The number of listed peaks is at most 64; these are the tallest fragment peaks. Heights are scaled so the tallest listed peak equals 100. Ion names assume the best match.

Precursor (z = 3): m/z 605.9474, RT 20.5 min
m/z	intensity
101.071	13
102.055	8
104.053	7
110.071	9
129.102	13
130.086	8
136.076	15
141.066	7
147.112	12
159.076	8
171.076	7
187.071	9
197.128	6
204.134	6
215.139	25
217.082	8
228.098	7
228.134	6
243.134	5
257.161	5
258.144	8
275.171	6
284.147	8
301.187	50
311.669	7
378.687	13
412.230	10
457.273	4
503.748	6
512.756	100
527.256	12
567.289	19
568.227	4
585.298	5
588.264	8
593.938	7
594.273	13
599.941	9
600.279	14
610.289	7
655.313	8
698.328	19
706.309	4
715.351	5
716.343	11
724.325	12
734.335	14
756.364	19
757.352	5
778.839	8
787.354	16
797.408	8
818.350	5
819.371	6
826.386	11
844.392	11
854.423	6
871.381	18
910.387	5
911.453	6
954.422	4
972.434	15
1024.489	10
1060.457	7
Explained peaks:
147.112: y1 +K
275.171: y2 +Q
412.230: y3 +H
527.256: y4 +D
655.313: y5 +Q
756.364: y6 +T
378.687: y6 2+
871.381: y7 +D
972.434: y8 +T
787.354: y13 2+
243.134: b2 +EL
585.298: b5 +ARD
716.343: b6 +M
844.392: b7 +Q
1060.457: b9 +TD
129.102: y1-H2O
130.086: y1-NH3
257.161: y2-H2O
258.144: y2-NH3
954.422: y8-H2O
778.839: y13-NH3 2+
567.289: b5-H2O
284.147: b5-H2O 2+
698.328: b6-H2O
826.386: b7-H2O
102.055: a1
215.139: a2
599.941: precursor-H2O 3+
600.279: precursor-NH3 3+
217.082: int TD
101.071: imm. Q
104.053: imm. M
110.071: imm. H
Candidate: ELARDMQTDTQDHQK - very high, 99%
PTMs: none
Chemical formula: C72H118N24O29S
Theoretical neutral mass: 1814.8217 Da
Matched intensity: 50%
Backbone bonds with an ion: 11 of 14
Source protein: NCK-interacting protein with SH3 domain (NCKIPSD, Q9NZQ3)
Position in protein: 486-500
Observed mass: 1814.820 Da
Specificity: one end was not made by the enzyme

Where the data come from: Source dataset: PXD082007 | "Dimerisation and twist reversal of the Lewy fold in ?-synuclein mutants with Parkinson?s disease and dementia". The specimen is from Homo sapiens. The protease here was trypsin. Dissociation method: HCD.